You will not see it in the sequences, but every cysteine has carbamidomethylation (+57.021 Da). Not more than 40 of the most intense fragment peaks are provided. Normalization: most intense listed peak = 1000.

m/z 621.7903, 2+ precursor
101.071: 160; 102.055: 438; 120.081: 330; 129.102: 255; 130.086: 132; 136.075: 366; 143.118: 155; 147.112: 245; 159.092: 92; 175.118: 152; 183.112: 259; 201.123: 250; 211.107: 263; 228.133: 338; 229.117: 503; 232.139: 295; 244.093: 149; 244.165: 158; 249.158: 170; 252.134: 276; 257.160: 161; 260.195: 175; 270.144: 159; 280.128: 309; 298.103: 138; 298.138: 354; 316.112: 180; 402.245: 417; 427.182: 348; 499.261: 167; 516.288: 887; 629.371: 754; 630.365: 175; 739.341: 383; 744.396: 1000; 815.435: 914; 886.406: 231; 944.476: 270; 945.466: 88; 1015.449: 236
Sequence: LNEFGCFDLK
Confidence in the match: probable, 90%
Elemental formula: C56H83N13O17S | Theoretical neutral mass: 1241.5751 Da | Error: -7.2 ppm | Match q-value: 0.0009 | Precursor neutral mass: 1241.566 Da | Order taken from the database: L1-N2, G5-D8
Peak labels: 102.055: imm E, 120.081: imm F, 129.102: y1-H2O, 130.086: y1-NH3, 147.112: y1, 211.107: b2-NH3, 228.133: b2, 260.195: y2, 739.341: y6, 886.406: y7, 1015.449: y8

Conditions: Species listed for the study: Dictyostelium discoideum and Salmonella enterica subsp. enterica serovar Typhimurium str. 14028S. Sample details: fraction: gel slice 2. The digest was prepared with trypsin. These are HCD spectra acquired on Q Exactive.